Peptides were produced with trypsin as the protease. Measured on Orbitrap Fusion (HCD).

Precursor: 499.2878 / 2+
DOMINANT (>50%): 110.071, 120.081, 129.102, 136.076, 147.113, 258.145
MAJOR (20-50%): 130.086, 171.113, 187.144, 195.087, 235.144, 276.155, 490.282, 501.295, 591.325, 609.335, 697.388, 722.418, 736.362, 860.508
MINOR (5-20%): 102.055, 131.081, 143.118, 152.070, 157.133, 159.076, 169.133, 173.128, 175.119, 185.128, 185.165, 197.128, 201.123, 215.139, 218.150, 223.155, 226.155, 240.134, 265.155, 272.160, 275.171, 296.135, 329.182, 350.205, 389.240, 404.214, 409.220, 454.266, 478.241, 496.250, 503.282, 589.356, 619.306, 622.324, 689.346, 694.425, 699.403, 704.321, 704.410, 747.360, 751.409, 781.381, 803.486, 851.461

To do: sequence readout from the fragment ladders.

The precursor at m/z 499.2878, charge 2+, has a neutral mass of 996.561 Da.

y ladder (C-terminus first), start = water + proton (19.018):
y1 147.113: +128.095 = K
y2 276.155: +129.042 = E
y3 389.240: +113.085 = L/I
y5 589.356: +200.116 = a mass that would fit L/I + S, or T + V
y7 803.486: +214.130 = a mass that would fit L/I + T
y8 860.508: +57.022 = G
Beyond the last y ion, up to the whole peptide (MH+): 137.06 = H

b ions read from the N-terminal end; the starting point is a proton (1.007):
b2 195.087: +194.080 = a mass that would fit G + H
b3 296.135: +101.048 = T
b4 409.220: +113.085 = L/I
b5 496.250: +87.030 = S
b6 609.335: +113.085 = L/I
b7 722.418: +113.083 = L/I
b8 851.461: +129.043 = E
Going from the last b ion to the whole peptide (MH+ minus water): 128.10 = K

The match is the peptide HGTISLIEK. Its calculated mass is 996.560 Da. The steps do not tell L from I, so the letters chosen there are not shown by the ladders.

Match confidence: very strong
Annotation:
| m/z | ion |
|---|---|
| 147.113 | y1 |
| 276.155 | y2 |
| 389.240 | y3 |
| 589.356 | y5 |
| 803.486 | y7 |
| 860.508 | y8 |
| 195.087 | b2 |
| 296.135 | b3 |
| 409.220 | b4 |
| 496.250 | b5 |
| 609.335 | b6 |
| 722.418 | b7 |
| 851.461 | b8 |
| 129.102 | y1-H2O |
| 130.086 | y1-NH3 |
| 258.145 | y2-H2O |
| 478.241 | b5-H2O |
| 591.325 | b6-H2O |
| 704.410 | b7-H2O |
| 694.425 | a7 |
| 490.282 | parent-H2O^2 |
| 131.081 | internal GT-CO |
| 159.076 | internal GT |
| 173.128 | internal IS-CO |
| 187.144 | internal TI-CO |
| 197.128 | internal TI-H2O |
| 201.123 | internal IS |
| 215.139 | internal TI |
| 272.160 | internal GTI |
| 102.055 | E immonium |
| 110.071 | H immonium |